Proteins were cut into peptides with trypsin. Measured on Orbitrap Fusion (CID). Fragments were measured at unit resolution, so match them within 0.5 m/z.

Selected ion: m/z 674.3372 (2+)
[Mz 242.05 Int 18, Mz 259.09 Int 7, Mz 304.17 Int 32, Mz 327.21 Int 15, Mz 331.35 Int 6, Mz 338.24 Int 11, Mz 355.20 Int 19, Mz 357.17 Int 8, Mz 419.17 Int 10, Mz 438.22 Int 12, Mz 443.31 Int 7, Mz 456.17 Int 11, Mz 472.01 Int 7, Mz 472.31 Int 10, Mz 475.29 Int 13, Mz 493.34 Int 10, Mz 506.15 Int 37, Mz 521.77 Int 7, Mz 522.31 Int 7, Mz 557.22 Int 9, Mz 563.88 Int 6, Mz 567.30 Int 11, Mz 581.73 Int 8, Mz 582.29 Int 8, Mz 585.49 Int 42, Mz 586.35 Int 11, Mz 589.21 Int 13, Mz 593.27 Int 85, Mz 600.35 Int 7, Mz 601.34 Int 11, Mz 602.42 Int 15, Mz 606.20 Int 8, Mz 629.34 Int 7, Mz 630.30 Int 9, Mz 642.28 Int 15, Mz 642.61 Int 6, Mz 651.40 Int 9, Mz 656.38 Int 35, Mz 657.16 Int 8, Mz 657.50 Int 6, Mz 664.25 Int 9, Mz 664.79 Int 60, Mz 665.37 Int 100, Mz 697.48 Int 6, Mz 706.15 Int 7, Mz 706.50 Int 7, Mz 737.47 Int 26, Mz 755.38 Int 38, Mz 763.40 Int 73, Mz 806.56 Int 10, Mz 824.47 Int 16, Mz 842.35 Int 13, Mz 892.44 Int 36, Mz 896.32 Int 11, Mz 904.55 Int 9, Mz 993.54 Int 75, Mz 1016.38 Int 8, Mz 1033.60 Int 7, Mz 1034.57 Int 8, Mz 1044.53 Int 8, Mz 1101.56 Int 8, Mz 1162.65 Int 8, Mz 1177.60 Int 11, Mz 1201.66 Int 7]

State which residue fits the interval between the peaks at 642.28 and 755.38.
That is a gap of 113.10, so it matches leucine or isoleucine (L/I) (residue mass 113.08).

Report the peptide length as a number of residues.
The peptide is 13 residues long.

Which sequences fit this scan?
VAALTEGLSSDER (prob. 0.99)

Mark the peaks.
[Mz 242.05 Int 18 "b3", Mz 259.09 Int 7 "?", Mz 304.17 Int 32 "y2", Mz 327.21 Int 15 "a4", Mz 331.35 Int 6 "?", Mz 338.24 Int 11 "?", Mz 355.20 Int 19 "b4", Mz 357.17 Int 8 "?", Mz 419.17 Int 10 "y3", Mz 438.22 Int 12 "b5-H2O", Mz 443.31 Int 7 "?", Mz 456.17 Int 11 "b5", Mz 472.01 Int 7 "?", Mz 472.31 Int 10 "?", Mz 475.29 Int 13 "?", Mz 493.34 Int 10 "?", Mz 506.15 Int 37 "y4", Mz 521.77 Int 7 "?", Mz 522.31 Int 7 "?", Mz 557.22 Int 9 "?", Mz 563.88 Int 6 "?", Mz 567.30 Int 11 "b6-H2O", Mz 581.73 Int 8 "?", Mz 582.29 Int 8 "?", Mz 585.49 Int 42 "b6", Mz 586.35 Int 11 "b6 iso1", Mz 589.21 Int 13 "y11++", Mz 593.27 Int 85 "y5", Mz 600.35 Int 7 "?", Mz 601.34 Int 11 "?", Mz 602.42 Int 15 "?", Mz 606.20 Int 8 "?", Mz 629.34 Int 7 "?", Mz 630.30 Int 9 "?", Mz 642.28 Int 15 "b7", Mz 642.61 Int 6 "?", Mz 651.40 Int 9 "?", Mz 656.38 Int 35 "?", Mz 657.16 Int 8 "?", Mz 657.50 Int 6 "?", Mz 664.25 Int 9 "?", Mz 664.79 Int 60 "?", Mz 665.37 Int 100 "precursor-H2O++", Mz 697.48 Int 6 "?", Mz 706.15 Int 7 "?", Mz 706.50 Int 7 "y6", Mz 737.47 Int 26 "b8-H2O", Mz 755.38 Int 38 "b8", Mz 763.40 Int 73 "y7", Mz 806.56 Int 10 "?", Mz 824.47 Int 16 "b9-H2O", Mz 842.35 Int 13 "b9", Mz 892.44 Int 36 "y8", Mz 896.32 Int 11 "?", Mz 904.55 Int 9 "?", Mz 993.54 Int 75 "y9", Mz 1016.38 Int 8 "?", Mz 1033.60 Int 7 "?", Mz 1034.57 Int 8 "?", Mz 1044.53 Int 8 "b11", Mz 1101.56 Int 8 "?", Mz 1162.65 Int 8 "?", Mz 1177.60 Int 11 "y11", Mz 1201.66 Int 7 "?"]

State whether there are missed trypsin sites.
No.

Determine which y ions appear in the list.
y2, y3, y4, y5, y6, y7, y8, y9 and y11.

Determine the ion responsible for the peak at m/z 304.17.
It is y2 at m/z 304.17: the last 2 residues (ER), charge 1+.

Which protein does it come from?
La-related protein 7 (AB1Y20_004022, A0AB34J6Y4), residues 48 to 60.